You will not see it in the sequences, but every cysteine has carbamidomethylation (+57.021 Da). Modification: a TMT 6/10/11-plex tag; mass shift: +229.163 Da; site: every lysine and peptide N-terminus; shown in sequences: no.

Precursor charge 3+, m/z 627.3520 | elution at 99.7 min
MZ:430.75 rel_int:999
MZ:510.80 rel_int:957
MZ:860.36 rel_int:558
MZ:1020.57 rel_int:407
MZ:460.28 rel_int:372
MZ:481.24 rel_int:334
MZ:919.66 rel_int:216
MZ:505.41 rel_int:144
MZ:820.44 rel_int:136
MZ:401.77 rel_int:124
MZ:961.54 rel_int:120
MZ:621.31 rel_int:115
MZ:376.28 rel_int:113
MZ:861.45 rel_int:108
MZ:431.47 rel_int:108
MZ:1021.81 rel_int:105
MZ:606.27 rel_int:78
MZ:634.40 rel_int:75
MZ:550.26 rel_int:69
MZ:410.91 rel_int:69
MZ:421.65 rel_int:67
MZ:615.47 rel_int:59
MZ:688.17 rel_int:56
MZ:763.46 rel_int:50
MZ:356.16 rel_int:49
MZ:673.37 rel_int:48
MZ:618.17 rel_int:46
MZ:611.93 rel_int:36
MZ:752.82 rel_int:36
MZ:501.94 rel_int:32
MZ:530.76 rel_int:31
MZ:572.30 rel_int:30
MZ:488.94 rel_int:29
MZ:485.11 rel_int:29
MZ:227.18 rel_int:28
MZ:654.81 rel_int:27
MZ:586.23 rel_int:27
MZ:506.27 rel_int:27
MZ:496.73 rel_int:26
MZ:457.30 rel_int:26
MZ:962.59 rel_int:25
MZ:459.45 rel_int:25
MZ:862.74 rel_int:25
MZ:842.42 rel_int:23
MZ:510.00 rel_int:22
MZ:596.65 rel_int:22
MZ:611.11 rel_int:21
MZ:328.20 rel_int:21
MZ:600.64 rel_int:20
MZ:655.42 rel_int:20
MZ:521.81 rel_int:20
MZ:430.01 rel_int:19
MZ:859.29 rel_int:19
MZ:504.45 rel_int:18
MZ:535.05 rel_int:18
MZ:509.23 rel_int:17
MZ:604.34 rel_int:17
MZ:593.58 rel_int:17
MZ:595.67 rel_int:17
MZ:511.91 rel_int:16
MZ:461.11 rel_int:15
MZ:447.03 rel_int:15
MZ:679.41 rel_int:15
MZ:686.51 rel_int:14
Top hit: GTAITFVTPEEEK (0.99)
Calculated monoisotopic mass: 1879.0344 Da
Mass error: -0.1 ppm
Share of listed intensity explained: 80%
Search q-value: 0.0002
Protein: RNA helicase (PAPYR_739, A0ABQ8UYT1)
Position in protein: 647-659
Species: Paratrimastix pyriformis
Precursor neutral mass: 1879.034 Da
Stretches of unproven order: G1-A3
Fragment annotation: 376.28 -> y1, 401.77 -> b6-H2O^2, 410.91 -> b6^2, 430.75 -> y5^2, 459.45 -> b3, 460.28 -> b7^2, 481.24 -> y6^2, 505.41 -> y2, 506.27 -> y2 13C, 510.80 -> b8^2, 530.76 -> y7^2, 572.30 -> b4, 621.31 -> precursor-H2O^3, 634.40 -> y3, 654.81 -> y9^2, 673.37 -> b5, 763.46 -> y4, 820.44 -> b6, 842.42 -> y5-H2O, 860.36 -> y5, 861.45 -> y5 13C, 919.66 -> b7, 961.54 -> y6, 962.59 -> y6 13C, 1020.57 -> b8

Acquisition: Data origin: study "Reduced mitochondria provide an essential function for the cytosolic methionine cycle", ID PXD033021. The sample was sourced from Paratrimastix pyriformis. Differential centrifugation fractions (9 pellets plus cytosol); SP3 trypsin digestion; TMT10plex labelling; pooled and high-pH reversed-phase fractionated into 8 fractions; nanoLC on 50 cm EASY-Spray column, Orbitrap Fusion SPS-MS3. Recorded for this sample: material: cells; tmt channels: differential centrifugation subcellular fractions (LOPIT). For digestion, trypsin was used. These are CID spectra acquired on Orbitrap Fusion. The fragment scans are low resolution (about ±0.5 m/z).